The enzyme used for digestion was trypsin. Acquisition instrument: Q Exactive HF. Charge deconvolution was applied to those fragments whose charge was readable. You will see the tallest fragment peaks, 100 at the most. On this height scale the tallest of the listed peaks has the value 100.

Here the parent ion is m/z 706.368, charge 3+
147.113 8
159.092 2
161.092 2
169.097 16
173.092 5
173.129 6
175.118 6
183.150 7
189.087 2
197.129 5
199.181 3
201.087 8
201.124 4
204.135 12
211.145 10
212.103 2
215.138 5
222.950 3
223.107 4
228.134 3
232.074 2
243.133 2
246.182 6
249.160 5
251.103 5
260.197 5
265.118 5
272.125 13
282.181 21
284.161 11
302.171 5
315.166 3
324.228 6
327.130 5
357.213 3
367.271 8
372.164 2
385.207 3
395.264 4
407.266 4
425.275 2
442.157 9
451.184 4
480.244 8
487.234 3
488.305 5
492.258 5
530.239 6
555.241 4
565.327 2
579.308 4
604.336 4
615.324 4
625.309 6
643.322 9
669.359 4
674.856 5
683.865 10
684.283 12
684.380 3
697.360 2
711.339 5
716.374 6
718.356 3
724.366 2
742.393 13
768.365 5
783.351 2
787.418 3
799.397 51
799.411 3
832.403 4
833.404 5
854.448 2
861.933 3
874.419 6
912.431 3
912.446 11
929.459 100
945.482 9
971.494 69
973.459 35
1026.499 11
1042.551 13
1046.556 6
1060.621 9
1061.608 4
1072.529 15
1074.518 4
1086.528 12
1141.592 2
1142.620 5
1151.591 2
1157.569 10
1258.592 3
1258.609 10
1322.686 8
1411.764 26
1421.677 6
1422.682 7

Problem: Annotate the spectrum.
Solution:
y1 +K 147.113
y2 +G 204.135
y4 +FE 480.244
y5 +V 579.308
y6 +H 716.374
y7 +A 787.418
y9 +PS 971.494
y10 +D 1086.528
y11 +A 1157.569
y12 +T 1258.609
y13 +Y 1421.677
y13(2+) 711.339
y16(2+) +TSI 861.933
b2 +AP 169.097
b3 +L 282.181
b4 +I 395.264
y3-H2O 315.166
y7-H2O(2+) 385.207
b6-H2O 565.327
a4 367.271
ITS-H2O internal 284.161
ITS internal 302.171
PLI internal 324.228
PLIT internal 425.275
YTAD internal 451.184
PSAHV internal 492.258
y13+i 1422.682

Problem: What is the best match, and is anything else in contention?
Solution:
* APLITSIYTADPSAHVFEGK (99%)

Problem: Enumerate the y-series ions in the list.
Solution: y1, y2, y4, y5, y6, y7, y9, y10, y11, y12, y13 and y16.

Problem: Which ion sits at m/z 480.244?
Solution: Peak m/z 480.244 -> y4: the last 4 residues (FEGK), charge 1+.